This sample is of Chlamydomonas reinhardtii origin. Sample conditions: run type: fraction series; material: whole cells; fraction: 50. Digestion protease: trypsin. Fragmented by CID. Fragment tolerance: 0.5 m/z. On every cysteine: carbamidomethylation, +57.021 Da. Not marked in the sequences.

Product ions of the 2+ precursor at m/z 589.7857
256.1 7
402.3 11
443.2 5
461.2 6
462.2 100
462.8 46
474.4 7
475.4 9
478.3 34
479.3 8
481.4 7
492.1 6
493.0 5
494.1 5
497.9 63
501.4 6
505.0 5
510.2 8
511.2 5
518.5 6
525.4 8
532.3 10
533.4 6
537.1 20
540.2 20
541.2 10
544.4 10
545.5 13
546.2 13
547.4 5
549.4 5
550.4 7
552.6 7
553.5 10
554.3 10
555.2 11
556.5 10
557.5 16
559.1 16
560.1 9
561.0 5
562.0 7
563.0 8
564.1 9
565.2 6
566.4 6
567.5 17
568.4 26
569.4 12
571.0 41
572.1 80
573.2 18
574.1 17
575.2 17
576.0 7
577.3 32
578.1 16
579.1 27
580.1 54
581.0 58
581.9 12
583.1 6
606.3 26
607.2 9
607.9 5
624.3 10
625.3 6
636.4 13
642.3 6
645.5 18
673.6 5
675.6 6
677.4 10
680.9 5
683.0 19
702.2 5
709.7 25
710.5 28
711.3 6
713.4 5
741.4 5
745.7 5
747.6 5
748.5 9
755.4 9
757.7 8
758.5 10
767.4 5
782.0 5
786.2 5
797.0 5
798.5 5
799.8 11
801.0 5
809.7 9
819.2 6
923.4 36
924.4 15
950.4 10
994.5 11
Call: AIAPAMSSM[+15.9949]AGR, 99%
Mods: oxidation on M9; Chemical formula: C47H83N15O16S2; Calculated monoisotopic mass: 1177.5584 Da; Precursor mass error: -1.3 ppm; Bond coverage: 5 of 11; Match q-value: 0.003; Residues whose order the peaks leave open: A1-I2, P4-A5, S8-R12
Peak identities:
| m/z | ion |
|---|---|
| 537.1 | y5 |
| 624.3 | y6 |
| 755.4 | y7 |
| 923.4 | y9 |
| 462.2 | y9^2 |
| 994.5 | y10 |
| 497.9 | y10^2 |
| 256.1 | b3 |
| 555.2 | b6 |
| 642.3 | b7 |
| 606.3 | y6-18 |
| 581.0 | prec-18^2 |
| 607.2 | y6-18 iso1 |
| 924.4 | y9 iso1 |